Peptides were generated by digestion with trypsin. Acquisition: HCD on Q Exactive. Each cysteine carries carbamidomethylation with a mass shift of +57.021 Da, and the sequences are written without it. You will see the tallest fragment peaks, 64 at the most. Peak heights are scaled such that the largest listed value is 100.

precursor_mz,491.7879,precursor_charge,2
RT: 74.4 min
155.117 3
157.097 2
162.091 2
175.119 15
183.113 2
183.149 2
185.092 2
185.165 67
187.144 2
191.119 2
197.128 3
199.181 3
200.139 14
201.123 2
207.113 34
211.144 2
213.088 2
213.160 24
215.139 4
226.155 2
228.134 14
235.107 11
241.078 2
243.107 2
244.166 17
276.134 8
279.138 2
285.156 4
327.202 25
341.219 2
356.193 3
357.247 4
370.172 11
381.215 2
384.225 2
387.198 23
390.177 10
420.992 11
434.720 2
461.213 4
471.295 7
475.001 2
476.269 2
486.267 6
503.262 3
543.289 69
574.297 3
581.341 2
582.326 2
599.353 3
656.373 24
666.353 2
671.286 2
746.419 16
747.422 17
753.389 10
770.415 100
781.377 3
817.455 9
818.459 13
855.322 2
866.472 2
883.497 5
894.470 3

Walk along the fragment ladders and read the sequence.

The precursor has m/z 491.7879 and charge 2+, which gives a neutral mass of 981.561 Da.

y ladder, starting at 19.018 for water plus a proton, read from the C-terminus:
y1 175.119: +156.101 = R
y3 387.198: +212.079 = a gap, perhaps D + P
y4 486.267: +99.069 = V
y5 543.289: +57.022 = G
y6 656.373: +113.084 = L/I
y7 770.415: +114.042 = N
y8 883.497: +113.082 = L/I
Gap from the last y ion to MH+: 99.07 = V

b ladder, read from the N-terminal end, beginning with a proton (1.007):
b2 213.160: +212.153 = a gap, perhaps L/I + V
b3 327.202: +114.042 = N

Putting the steps together: VLNLGV[212.079]R. This is not a full sequence. Each L may be isoleucine.

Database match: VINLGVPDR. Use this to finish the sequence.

- PD: calculated 212.080, observed 212.079
Calculated mass 981.561 Da; observed 981.561 Da.

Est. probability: 99%
Marked peaks: internal GV = 157.097, y(1) = 175.119, internal PD-CO = 185.092, a(2) = 185.165, internal VP = 197.128, internal IN-CO = 200.139, internal PD = 213.088, b(2) = 213.160, internal IN = 228.134, internal NLG = 285.156, b(3) = 327.202, internal INL = 341.219, y(3)-NH3 = 370.172, internal NLGV = 384.225, y(3) = 387.198, y(4) = 486.267, y(5) = 543.289, y(6) = 656.373, y(7)-NH3 = 753.389, y(7) = 770.415, y(8)-NH3 = 866.472, y(8) = 883.497
Apparently also in the isolation window: YAFQNLPK, 2+, precursor 490.76. Ions: b(2) = 235.107, y(2) = 244.166, y(3) = 357.247, y(4) = 471.295, y(5) = 599.353, y(6) = 746.419, y(7) = 817.455